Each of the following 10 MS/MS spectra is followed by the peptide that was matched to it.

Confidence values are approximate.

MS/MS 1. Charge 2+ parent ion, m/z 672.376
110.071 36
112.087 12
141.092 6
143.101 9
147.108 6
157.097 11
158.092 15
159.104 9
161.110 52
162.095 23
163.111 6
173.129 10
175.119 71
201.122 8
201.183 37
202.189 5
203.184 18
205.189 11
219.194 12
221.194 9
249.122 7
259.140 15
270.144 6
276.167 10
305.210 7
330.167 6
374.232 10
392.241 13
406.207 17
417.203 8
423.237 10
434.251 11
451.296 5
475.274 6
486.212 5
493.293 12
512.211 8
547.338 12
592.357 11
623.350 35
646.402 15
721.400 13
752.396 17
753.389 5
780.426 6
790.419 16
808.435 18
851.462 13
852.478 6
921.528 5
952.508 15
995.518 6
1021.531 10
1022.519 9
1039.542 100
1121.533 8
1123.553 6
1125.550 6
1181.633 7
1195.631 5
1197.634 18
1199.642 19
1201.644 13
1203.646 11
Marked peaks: 175.119 is y1, 276.167 is y2, 423.237 is y3, 623.350 is y5, 752.396 is y6, 851.462 is y7, 952.508 is y8, 392.241 is b1, 493.293 is b2, 592.357 is b3, 721.400 is b4, 808.435 is b5, 921.528 is b6, 158.092 is y1-NH3, 259.140 is y2-NH3, 406.207 is y3-NH3, 790.419 is b5-H2O, 330.167 is int(TVE), 112.087 is Imm-R-NH3, 305.210 is tag ion
Proposed peptides:
  [+304.2054]-STVESIFTR, probability 0.99
Mods: an iTRAQ 8-plex tag on the N-terminus
Bond coverage: 8 of 8
Protein match: Uncharacterized protein (PHATRDRAFT_47032, B7G280)

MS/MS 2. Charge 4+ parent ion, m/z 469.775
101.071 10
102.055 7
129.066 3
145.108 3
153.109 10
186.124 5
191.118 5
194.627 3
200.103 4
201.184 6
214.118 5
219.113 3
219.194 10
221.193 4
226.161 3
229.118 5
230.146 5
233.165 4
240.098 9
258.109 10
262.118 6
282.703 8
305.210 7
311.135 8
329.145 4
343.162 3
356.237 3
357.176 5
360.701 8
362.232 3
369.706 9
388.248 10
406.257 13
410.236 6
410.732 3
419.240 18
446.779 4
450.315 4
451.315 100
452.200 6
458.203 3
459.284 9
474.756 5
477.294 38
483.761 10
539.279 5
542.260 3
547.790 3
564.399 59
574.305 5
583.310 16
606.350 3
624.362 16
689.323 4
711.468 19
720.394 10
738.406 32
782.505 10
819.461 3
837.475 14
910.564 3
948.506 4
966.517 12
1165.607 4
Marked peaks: 451.315 is y1, 226.161 is y1++, 564.399 is y2, 282.703 is y2++, 711.468 is y3, 356.237 is y3++, 782.505 is y4, 910.564 is y5, 406.257 is b1, 477.294 is b2, 624.362 is b3, 738.406 is b4, 837.475 is b5, 966.517 is b6, 1165.607 is b8, 459.284 is b2-H2O, 606.350 is b3-H2O, 720.394 is b4-H2O, 819.461 is b5-H2O, 948.506 is b6-H2O, 186.124 is int(NV-CO), 191.118 is int(AF-CO), 200.103 is int(QA), 214.118 is int(NV), 219.113 is int(AF), 229.118 is int(VE), 240.098 is int(EQ-H2O), 258.109 is int(EQ), 262.118 is int(FN), 311.135 is int(EQA-H2O), 329.145 is int(EQA), 343.162 is int(NVE), 357.176 is int(VEQ), 101.071 is Imm-Q, 102.055 is Imm-E, 305.210 is tag ion
Proposed peptides:
  [+304.2054]-TAFNVEQAFLK[+304.2054], probability 0.99
Mods: an iTRAQ 8-plex tag on the N-terminus and an iTRAQ 8-plex tag on K11
Bond coverage: 10 of 10
Protein match: Uncharacterized protein (Rab2, B7G5M5)

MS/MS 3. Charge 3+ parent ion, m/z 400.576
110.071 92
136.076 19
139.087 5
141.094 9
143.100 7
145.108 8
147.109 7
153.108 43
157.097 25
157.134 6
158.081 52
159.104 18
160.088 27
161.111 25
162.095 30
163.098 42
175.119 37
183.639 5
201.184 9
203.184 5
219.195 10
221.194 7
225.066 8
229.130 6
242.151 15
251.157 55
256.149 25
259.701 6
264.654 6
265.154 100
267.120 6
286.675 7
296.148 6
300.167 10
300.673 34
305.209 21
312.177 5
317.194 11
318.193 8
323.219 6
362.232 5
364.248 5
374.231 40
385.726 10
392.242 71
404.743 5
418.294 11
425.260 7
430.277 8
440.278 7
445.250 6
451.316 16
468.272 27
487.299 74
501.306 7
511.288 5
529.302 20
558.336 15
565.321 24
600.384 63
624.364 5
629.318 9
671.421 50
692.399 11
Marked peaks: 175.119 is y1, 317.194 is y3, 445.250 is y4, 558.336 is y5, 671.421 is y6, 404.743 is y7++, 392.242 is b1, 529.302 is b2, 265.154 is b2++, 229.130 is y2-NH3, 300.167 is y3-NH3, 511.288 is b2-H2O, 256.149 is b2-H2O++, 364.248 is a1, 501.306 is a2, 110.071 is Imm-H
Proposed peptides:
  [+304.2054]-SHILQAAR, probability 0.99
Mods: an iTRAQ 8-plex tag on the N-terminus
Bond coverage: 6 of 7
Protein match: Uncharacterized protein (PTTT1_LOCUS53738, A0A8J9SK07)

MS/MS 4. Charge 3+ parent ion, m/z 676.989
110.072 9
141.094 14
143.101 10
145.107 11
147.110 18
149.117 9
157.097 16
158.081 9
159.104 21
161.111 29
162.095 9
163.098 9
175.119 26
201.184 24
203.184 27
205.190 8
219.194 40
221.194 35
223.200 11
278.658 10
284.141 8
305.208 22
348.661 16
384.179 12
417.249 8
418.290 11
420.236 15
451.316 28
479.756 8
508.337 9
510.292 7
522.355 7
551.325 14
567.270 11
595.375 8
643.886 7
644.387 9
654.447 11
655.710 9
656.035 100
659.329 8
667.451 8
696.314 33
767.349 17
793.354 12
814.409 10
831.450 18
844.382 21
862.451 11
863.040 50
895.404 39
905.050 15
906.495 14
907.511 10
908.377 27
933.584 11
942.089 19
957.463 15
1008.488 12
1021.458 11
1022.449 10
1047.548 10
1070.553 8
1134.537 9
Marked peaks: 175.119 is y1, 417.249 is y3, 793.354 is y6, 908.377 is y7, 1021.458 is y8, 1134.537 is y9, 420.236 is b1, 567.270 is b2, 696.314 is b3, 767.349 is b4, 895.404 is b5, 1008.488 is b6, 957.463 is y8-CH4SO, 305.208 is tag ion
Proposed peptides:
  [+304.2054]-DM[+15.9949]EAQLLDNM[+15.9949]DLER, probability 0.99
Mods: an iTRAQ 8-plex tag on the N-terminus, oxidation on M2 and oxidation on M10
Bond coverage: 10 of 13
Protein match: Translation factor GUF1 homolog, mitochondrial (PHATRDRAFT_22622, B7G816)

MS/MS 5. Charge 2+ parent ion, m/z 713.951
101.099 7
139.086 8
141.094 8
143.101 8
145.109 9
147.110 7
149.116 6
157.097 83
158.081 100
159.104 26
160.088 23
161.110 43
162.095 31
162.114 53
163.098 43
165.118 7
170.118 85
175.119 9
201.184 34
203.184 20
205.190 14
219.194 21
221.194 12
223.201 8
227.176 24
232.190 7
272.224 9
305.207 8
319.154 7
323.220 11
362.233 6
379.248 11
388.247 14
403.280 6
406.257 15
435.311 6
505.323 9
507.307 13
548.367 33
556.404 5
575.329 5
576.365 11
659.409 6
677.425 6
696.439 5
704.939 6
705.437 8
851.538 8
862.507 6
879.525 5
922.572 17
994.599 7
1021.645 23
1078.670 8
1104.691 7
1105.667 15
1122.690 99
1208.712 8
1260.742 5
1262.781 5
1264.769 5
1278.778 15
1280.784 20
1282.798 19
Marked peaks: 548.367 is y2, 851.538 is y4, 922.572 is y5, 1021.645 is y6, 406.257 is b1, 505.323 is b2, 576.365 is b3, 879.525 is b5, 862.507 is b5-NH3, 704.939 is p-H2O++, 705.437 is p-NH3++
Proposed peptides:
  [+304.2054]-TVAFRPK[+304.2054], probability 0.90
Mods: an iTRAQ 8-plex tag on the N-terminus and an iTRAQ 8-plex tag on K7
Bond coverage: 4 of 6
Protein match: NADH dehydrogenase subunit 11 (nad11-b, F1DGQ3)

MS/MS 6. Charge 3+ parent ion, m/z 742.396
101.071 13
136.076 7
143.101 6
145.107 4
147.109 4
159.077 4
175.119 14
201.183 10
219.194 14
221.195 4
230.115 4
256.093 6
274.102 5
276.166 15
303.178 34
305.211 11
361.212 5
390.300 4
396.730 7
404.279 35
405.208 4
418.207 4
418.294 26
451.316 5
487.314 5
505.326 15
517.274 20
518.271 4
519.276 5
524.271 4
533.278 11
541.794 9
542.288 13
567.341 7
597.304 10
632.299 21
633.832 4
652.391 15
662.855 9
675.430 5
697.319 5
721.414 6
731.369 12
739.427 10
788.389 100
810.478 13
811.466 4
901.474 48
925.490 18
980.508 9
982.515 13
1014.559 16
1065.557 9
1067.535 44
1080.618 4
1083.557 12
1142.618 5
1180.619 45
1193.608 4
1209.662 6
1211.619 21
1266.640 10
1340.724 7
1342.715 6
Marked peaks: 175.119 is y1, 303.178 is y3, 418.207 is y4, 517.274 is y5, 632.299 is y6, 731.369 is y7, 788.389 is y8, 901.474 is y9, 1014.559 is y10, 1142.618 is y11, 404.279 is b1, 505.326 is b2, 652.391 is b3, 739.427 is b4, 925.490 is b6, 982.515 is b7, 1083.557 is b8, 1211.619 is b9, 487.314 is b2-H2O, 721.414 is b4-H2O, 1065.557 is b8-H2O, 1193.608 is b9-H2O, 159.077 is int(SA), 230.115 is int(TQ), 256.093 is int(SAD-H2O), 274.102 is int(SAD), 101.071 is Imm-Q, 305.211 is tag ion
Proposed peptides:
  [+304.2054]-VTFSADGTQLLGVDVDGAR, probability 0.99
Mods: an iTRAQ 8-plex tag on the N-terminus
Bond coverage: 16 of 18
Protein match: Uncharacterized protein (PTTT1_LOCUS2412, A0A8J9RY79)

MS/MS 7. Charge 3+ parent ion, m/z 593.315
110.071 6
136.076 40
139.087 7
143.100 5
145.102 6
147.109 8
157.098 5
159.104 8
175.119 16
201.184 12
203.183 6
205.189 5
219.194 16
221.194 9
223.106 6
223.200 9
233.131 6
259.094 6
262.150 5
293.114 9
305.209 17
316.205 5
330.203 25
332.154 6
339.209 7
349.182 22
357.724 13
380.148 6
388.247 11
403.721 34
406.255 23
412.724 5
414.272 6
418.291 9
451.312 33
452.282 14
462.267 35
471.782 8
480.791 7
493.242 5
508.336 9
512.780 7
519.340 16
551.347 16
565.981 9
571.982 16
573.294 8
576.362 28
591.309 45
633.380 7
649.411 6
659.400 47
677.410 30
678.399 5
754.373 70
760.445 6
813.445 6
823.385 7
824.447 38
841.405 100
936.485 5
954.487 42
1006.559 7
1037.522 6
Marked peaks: 175.119 is y1, 262.150 is y2, 349.182 is y3, 462.267 is y4, 591.309 is y5, 754.373 is y6, 841.405 is y7, 954.487 is y8, 406.255 is b1, 519.340 is b2, 576.362 is b3, 677.410 is b4, 824.447 is b5, 332.154 is y3-NH3, 573.294 is y5-H2O, 823.385 is y7-H2O, 936.485 is y8-H2O, 1037.522 is y9-CH4SO, 659.400 is b4-H2O, 760.445 is b5-CH4SO, 1006.559 is b7-H2O, 571.982 is p-CH4SO+++, 293.114 is int(YE), 136.076 is Imm-Y
Proposed peptides:
  [+304.2054]-TLGTM[+15.9949]LSYEISSR, probability 0.99
Mods: an iTRAQ 8-plex tag on the N-terminus and oxidation on M5
Bond coverage: 12 of 12
Protein match: glutamate synthase (ferredoxin) (GltX, B7GAZ5)

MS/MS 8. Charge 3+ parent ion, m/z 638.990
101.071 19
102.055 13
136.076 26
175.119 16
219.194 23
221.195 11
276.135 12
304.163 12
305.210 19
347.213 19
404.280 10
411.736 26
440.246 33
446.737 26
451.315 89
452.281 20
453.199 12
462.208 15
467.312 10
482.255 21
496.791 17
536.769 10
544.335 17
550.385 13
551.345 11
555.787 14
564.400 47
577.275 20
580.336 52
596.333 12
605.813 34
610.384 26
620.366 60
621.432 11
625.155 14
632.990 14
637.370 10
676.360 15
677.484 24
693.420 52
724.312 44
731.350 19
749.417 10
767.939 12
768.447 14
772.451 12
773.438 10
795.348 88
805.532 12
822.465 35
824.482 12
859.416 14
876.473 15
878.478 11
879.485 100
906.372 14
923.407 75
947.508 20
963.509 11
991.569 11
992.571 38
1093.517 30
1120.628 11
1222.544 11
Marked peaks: 175.119 is y1, 304.163 is y2, 577.275 is y4, 724.312 is y5, 795.348 is y6, 923.407 is y7, 462.208 is y7++, 1093.517 is y9, 1222.544 is y10, 452.281 is b1, 580.336 is b3, 693.420 is b4, 822.465 is b5, 879.485 is b6, 992.571 is b7, 1120.628 is b8, 731.350 is y6-CH4SO, 906.372 is y7-NH3, 453.199 is y7-H2O++, 632.990 is p-H2O+++, 101.071 is Imm-Q, 102.055 is Imm-E, 305.210 is tag ion
Proposed peptides:
  [+304.2054]-FAGIEGLQAM[+15.9949]C[+57.0215]LER, probability 0.99
Mods: an iTRAQ 8-plex tag on the N-terminus, oxidation on M10 and carbamidomethylation on C11
Bond coverage: 11 of 13
Protein match: Aldehyde dehydrogenase (PHATRDRAFT_20445, B7FZZ1)

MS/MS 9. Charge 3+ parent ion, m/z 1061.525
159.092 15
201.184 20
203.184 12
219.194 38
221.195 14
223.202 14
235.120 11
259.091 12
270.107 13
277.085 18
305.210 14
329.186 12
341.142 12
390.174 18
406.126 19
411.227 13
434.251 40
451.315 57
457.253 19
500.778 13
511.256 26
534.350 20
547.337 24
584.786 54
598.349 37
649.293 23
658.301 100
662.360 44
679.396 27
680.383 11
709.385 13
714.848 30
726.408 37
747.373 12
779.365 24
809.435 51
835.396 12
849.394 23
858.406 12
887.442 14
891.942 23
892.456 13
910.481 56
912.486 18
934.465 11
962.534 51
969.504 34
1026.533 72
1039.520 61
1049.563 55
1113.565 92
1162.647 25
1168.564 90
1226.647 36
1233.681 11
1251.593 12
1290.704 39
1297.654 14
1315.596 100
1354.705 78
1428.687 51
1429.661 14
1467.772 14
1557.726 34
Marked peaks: 451.315 is y1, 598.349 is y2, 726.408 is y3, 912.486 is y4, 969.504 is y5, 1026.533 is y6, 1113.565 is y7, 1226.647 is y8, 1354.705 is y10, 1467.772 is y11, 434.251 is b1, 547.337 is b2, 662.360 is b3, 809.435 is b4, 910.481 is b5, 1039.520 is b6, 1168.564 is b7, 1315.596 is b8, 1428.687 is b9, 1557.726 is b10, 534.350 is y2-CH4SO, 709.385 is y3-NH3, 962.534 is y6-CH4SO, 1049.563 is y7-CH4SO, 1162.647 is y8-CH4SO, 1233.681 is y9-CH4SO, 1290.704 is y10-CH4SO, 892.456 is b5-H2O, 1251.593 is b8-CH4SO, 259.091 is int(EE), 277.085 is int(EM[+15.9949]), 406.126 is int(EEM[+15.9949]), 159.092 is Imm-W, 305.210 is tag ion
Proposed peptides:
  [+304.2054]-ELDFTEEM[+15.9949]LEGTIGALSGGWQM[+15.9949]K[+304.2054], probability 0.99
Mods: an iTRAQ 8-plex tag on the N-terminus, oxidation on M8, oxidation on M22 and an iTRAQ 8-plex tag on K23
Bond coverage: 20 of 22
Protein match: ABC transporter domain-containing protein (PTTT1_LOCUS4384, A0A8J9TDT9)

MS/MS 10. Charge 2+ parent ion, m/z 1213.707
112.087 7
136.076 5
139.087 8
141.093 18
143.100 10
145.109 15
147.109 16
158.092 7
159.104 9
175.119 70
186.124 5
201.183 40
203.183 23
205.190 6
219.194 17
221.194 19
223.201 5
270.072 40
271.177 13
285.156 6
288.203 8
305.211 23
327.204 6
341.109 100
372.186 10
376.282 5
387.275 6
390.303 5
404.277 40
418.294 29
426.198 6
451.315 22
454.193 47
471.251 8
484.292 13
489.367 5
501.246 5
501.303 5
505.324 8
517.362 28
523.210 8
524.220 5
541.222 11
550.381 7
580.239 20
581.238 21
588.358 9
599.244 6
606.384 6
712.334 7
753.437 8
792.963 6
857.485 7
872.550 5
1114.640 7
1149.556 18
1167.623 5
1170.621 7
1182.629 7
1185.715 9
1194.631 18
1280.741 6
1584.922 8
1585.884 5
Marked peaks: 451.315 is y1, 550.381 is y2, 418.294 is b1, 505.324 is b2, 606.384 is b3, 753.437 is b4, 1185.715 is b5, 1584.922 is b9, 792.963 is b9++, 857.485 is b10++, 1167.623 is y7-NH3, 588.358 is b3-H2O, 390.303 is a1, 136.076 is Imm-Y, 305.211 is tag ion
Proposed peptides:
  [+304.2054]-LSTFK[+304.2054]GNLDEYVK[+304.2054], probability 0.90
Mods: an iTRAQ 8-plex tag on the N-terminus, an iTRAQ 8-plex tag on K5 and an iTRAQ 8-plex tag on K13
Bond coverage: 9 of 12
Protein match: ABC transporter domain-containing protein (PHATRDRAFT_27838, B7G0T6)

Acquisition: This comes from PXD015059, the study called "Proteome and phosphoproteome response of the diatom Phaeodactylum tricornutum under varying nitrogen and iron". The sample originates from Phaeodactylum tricornutum. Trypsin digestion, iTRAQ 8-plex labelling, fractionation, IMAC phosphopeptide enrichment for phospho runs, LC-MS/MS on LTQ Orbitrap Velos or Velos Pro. The protease here was trypsin. Measured on LTQ Orbitrap Velos.